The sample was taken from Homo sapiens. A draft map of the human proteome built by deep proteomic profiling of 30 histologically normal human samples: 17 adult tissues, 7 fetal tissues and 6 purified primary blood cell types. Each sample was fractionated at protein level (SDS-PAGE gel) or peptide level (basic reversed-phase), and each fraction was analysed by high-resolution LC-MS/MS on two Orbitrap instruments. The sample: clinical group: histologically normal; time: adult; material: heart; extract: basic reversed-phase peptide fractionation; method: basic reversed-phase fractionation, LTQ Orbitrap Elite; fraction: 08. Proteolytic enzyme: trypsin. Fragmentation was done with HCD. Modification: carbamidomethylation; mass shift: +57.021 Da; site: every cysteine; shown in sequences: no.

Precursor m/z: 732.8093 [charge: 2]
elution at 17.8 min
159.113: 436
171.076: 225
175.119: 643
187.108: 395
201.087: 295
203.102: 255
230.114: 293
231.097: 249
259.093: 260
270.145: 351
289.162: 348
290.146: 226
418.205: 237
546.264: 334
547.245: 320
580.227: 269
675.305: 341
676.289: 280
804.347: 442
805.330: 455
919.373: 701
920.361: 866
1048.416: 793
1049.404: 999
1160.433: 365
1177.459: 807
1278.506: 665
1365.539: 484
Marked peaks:
- y1, 175.119
- y2, 289.162
- y3, 418.205
- y4, 547.245
- y5, 676.289
- y6, 805.330
- y7, 920.361
- y8, 1049.404
- y9, 1177.459
- y10, 1278.506
- y11, 1365.539
- b2, 187.108
- y9-NH3, 1160.433
- y9-H2O++, 580.227
- b3-H2O, 270.145
- a2, 159.113
- int TQ, 230.114
- int EE-CO, 231.097
- int EE, 259.093
Candidates, best first: {"VSTQEDEEQ(deam)ENR": 0.50, "VSTQ(deam)EDEEQENR": 0.30, "VSTQEDEEQEN(deam)R": 0.20}
Protein match: Myomesin-2 (MYOM2, P54296)
Location: 75-86
Organism: Homo sapiens